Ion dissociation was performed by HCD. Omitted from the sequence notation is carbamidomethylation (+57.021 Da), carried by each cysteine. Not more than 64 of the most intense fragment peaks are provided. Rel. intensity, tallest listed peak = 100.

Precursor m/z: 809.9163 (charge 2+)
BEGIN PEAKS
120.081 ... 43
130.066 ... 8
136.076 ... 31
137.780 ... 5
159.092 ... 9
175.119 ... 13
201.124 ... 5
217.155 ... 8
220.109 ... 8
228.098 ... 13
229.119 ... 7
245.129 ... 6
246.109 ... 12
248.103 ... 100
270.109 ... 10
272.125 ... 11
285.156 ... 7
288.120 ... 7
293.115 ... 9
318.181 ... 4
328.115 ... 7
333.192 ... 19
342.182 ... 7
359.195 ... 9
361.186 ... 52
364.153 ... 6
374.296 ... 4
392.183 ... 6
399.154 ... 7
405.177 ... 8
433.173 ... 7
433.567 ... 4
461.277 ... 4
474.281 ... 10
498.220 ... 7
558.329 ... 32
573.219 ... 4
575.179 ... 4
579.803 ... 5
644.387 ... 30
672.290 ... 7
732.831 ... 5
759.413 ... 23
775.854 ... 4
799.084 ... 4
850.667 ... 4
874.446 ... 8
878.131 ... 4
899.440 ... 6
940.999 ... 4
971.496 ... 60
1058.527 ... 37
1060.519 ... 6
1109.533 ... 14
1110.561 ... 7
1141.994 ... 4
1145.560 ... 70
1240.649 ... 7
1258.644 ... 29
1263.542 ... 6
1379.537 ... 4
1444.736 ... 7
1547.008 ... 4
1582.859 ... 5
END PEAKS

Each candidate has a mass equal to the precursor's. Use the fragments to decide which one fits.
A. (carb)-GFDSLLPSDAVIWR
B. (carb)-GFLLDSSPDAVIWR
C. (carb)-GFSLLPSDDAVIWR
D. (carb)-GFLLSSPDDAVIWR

(carb)-GFLLSSPDDAVIWR, choice D.

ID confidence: very high, 99%
Interpreted peaks: y1 +R (175.119); y3 +IW (474.281); y5 +AV (644.387); y6 +D (759.413); y7 +D (874.446); y8 +P (971.496); y9 +S (1058.527); b2 +(carb)-GF (248.103); b3 +L (361.186); b11 (1145.560); b12 +I (1258.644); b13 +W (1444.736); y11-H2O (1240.649); a2 (220.109); a3 (333.192); int LS (201.124); int SSP (272.125); int PDD (328.115); int PDDA (399.154); int FLLS (461.277); int PDDAV (498.220); imm(F) (120.081); imm(W) (159.092)